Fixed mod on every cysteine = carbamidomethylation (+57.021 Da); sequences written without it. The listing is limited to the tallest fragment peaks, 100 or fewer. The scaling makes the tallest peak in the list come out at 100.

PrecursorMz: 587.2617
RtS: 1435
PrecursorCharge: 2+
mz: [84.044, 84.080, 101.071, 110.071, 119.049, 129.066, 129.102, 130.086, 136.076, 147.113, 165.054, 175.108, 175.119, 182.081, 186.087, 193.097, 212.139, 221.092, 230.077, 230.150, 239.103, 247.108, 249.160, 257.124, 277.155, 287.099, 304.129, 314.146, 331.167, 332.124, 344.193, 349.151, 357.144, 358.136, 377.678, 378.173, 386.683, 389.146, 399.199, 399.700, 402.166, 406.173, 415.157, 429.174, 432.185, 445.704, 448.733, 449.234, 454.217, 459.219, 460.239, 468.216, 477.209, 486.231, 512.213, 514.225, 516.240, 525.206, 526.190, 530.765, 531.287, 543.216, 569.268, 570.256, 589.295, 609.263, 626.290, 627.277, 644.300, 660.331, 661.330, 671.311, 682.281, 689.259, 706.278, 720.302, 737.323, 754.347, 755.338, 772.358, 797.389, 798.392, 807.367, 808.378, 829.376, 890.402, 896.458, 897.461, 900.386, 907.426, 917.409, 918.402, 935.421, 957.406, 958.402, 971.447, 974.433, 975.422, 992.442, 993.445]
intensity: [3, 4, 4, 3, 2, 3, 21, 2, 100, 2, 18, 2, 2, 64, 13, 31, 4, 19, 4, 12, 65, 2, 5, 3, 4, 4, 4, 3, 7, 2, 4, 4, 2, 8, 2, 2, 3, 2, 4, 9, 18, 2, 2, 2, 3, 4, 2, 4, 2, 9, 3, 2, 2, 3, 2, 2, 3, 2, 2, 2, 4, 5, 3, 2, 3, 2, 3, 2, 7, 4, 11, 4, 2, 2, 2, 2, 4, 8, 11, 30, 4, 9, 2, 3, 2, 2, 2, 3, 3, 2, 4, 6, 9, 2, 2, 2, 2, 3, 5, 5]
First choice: TKNDGAGQYGY
Reliability: confident, 98%
Chemical formula: C50H72N14O19
Calculated mass: 1172.5098 Da
Mass error: -0.8 ppm
Bonds covered: 8 of 10
Specificity: one end was not made by the enzyme
Assignments: 182.08 [y_1], 239.10 [y_2], 402.17 [y_3], 230.15 [b_2], 344.19 [b_3], 459.22 [b_4], 516.24 [b_5], 644.30 [b_7], 772.36 [b_8], 386.68 [b_8(2+)], 935.42 [b_9], 468.22 [b_9(2+)], 992.44 [b_10], 221.09 [y_2-H2O], 512.21 [y_4-H2O], 212.14 [b_2-H2O], 569.27 [b_6-H2O], 570.26 [b_6-NH3], 626.29 [b_7-H2O], 627.28 [b_7-NH3], 754.35 [b_8-H2O], 755.34 [b_8-NH3], 377.68 [b_8-H2O(2+)], 378.17 [b_8-NH3(2+)], 917.41 [b_9-H2O], 918.40 [b_9-NH3], 974.43 [b_10-H2O], 975.42 [b_10-NH3], 907.43 [a_9], 129.07 [internal GA], 186.09 [internal GQ], 230.08 [internal ND], 257.12 [internal AGQ], 287.10 [internal NDG], 314.15 [internal GAGQ], 349.15 [internal GQY], 358.14 [internal NDGA], 406.17 [internal GQYG], 84.04 [imm(Q-NH3)], 84.08 [imm(K-NH3)], 101.07 [imm(Q)], 136.08 [imm(Y)], 993.45 [b_10 isotope]

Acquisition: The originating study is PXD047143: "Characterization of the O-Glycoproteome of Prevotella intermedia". The sample was taken from Prevotella intermedia ATCC 25611 = DSM 20706. Sample conditions: strain: ATCC 25611. The digestion used trypsin. Instrument used: Orbitrap Fusion Lumos.